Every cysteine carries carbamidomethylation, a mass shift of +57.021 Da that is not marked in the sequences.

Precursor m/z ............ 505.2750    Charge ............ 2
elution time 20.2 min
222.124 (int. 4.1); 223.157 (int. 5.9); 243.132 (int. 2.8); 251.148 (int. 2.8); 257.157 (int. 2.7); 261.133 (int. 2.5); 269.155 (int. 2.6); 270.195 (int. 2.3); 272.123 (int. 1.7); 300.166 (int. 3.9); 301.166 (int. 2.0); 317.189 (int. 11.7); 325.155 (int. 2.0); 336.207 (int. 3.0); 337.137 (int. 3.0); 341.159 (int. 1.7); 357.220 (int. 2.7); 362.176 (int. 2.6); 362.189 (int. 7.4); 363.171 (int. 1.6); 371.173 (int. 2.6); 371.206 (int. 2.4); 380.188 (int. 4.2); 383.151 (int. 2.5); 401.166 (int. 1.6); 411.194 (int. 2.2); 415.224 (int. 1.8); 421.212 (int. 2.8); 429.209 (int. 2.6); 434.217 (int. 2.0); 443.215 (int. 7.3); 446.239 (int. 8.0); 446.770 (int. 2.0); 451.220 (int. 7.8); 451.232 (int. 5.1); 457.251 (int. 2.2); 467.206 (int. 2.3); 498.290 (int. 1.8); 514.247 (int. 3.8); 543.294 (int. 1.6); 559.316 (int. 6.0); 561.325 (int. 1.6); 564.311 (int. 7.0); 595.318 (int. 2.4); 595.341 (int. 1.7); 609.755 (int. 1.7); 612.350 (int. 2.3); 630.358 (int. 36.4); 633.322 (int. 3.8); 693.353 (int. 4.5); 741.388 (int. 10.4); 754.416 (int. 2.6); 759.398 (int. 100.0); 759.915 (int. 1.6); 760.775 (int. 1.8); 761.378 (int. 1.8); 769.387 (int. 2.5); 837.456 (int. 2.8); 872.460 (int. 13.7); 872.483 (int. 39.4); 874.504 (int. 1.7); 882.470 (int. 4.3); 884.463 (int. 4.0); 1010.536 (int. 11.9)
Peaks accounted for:
m/z 317.189: y3 +AAR
m/z 446.239: y4 +E
m/z 559.316: y5 +I
m/z 630.358: y6 +A
m/z 759.398: y7 +E
m/z 872.483: y8 +I
m/z 251.148: b2 +HI
m/z 380.188: b3 +E
m/z 451.232: b4 +A
m/z 564.311: b5 +I
m/z 693.353: b6 +E
m/z 300.166: y3-NH3
m/z 429.209: y4-NH3
m/z 612.350: y6-H2O
m/z 741.388: y7-H2O
m/z 362.176: b3-H2O
m/z 223.157: a2
m/z 243.132: int. IE
m/z 272.123: int. EAA
m/z 443.215: int. EAIE
Peptide candidates:
1. HIEAIEAAR (confidence 0.99)
PTMs: none
Theoretical neutral mass: 1008.5352 Da
Precursor error: +0.2 ppm
Share of listed intensity explained: 66%
Bond coverage: 6 of 8
Source protein: Glutamyl-tRNA(Gln) amidotransferase subunit A (gatA, B8GZJ5)
Protein's organism: Caulobacter vibrioides
Measured neutral mass: 1008.535 Da

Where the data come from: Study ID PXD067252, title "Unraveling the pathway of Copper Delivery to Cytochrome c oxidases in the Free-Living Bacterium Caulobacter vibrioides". The material is from Caulobacter vibrioides NA1000. The sample: strain: NA1000; material: whole cells. Protein digestion was performed with trypsin. Spectra were acquired on timsTOF Pro.